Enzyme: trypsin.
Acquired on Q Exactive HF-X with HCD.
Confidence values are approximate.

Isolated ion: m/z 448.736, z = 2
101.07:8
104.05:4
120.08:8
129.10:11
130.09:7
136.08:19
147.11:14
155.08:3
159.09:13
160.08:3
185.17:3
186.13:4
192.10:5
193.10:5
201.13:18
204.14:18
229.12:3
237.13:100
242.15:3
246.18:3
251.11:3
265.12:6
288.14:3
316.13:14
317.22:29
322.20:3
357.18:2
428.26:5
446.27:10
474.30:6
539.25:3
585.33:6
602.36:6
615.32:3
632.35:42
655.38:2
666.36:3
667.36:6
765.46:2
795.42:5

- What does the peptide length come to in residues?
  7 residues in total.

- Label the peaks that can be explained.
  147.11 is y1 +K; 204.14 is y2 +G; 317.22 is y3 +L; 446.27 is y4 +E; 632.35 is y5 +W; 795.42 is y6 +Y; 265.12 is b2 +TY; 129.10 is y1-H2O; 130.09 is y1-NH3; 186.13 is y2-H2O; 428.26 is y4-H2O; 615.32 is y5-NH3; 237.13 is a2; 288.14 is int WE-CO; 316.13 is int WE; 136.08 is imm(Y); 159.09 is imm(W)

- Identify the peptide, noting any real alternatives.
  TYWELGK [confident, 99%]

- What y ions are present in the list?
  y1, y2, y3, y4, y5 and y6.

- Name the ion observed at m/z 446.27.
  m/z 446.27 is due to y4, that is, the last 4 residues (ELGK), charge 1+.

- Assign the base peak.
  The peak at m/z 237.13 is the ion a2, which here means the first 2 residues (TY), charge 1+, minus CO.

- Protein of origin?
  Nicotinate phosphoribosyltransferase (CKN69_00225, A0A2R7ZXR6, Carnobacterium divergens), residues 24 to 30; number of other genes with the same peptide: 2.